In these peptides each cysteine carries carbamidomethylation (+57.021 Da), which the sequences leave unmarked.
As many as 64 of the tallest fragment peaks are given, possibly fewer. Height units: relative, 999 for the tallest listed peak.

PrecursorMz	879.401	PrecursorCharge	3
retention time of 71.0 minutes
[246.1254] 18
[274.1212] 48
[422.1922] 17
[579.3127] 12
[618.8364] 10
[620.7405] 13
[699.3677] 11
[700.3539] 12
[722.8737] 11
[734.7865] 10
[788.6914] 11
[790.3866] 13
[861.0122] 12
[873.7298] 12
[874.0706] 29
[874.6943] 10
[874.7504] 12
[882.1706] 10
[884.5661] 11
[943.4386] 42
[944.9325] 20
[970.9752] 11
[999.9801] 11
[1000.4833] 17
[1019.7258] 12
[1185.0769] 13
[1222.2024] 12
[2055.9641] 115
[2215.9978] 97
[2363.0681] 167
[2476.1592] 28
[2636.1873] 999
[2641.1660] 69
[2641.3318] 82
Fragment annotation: 618.84 y11^2 | 943.44 y16^2 | 999.98 y17^2 | 2055.96 y18 | 2216.00 y19 | 2363.07 y20 | 2476.16 y21 | 274.12 b2 | 790.39 y14-NH3^2 | 246.13 a2 | 873.73 precursor-NH3^3 | 2636.19 precursor | 874.07 precursor-NH3^3+i | 1000.48 y17^2+i
Proposed sequence: CIFCGLCEEACPKDAIYLTTSK 90%
Monoisotopic mass: 2635.1791 Da
Explained intensity: 81%
Backbone bonds with an ion: 7 of 21
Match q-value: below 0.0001
Protein: NADH-quinone oxidoreductase subunit I (nuoI, A0A1M5H5T6)
Protein positions: 124-145
Species: Flavobacterium johnsoniae
Residues whose order the peaks leave open: C7-C11, P12-K22

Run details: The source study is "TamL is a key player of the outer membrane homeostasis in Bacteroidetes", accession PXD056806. The sample was taken from Flavobacterium johnsoniae. Experimental condition: medium: CYE medium. Digest: trypsin. Spectra were acquired on timsTOF Pro.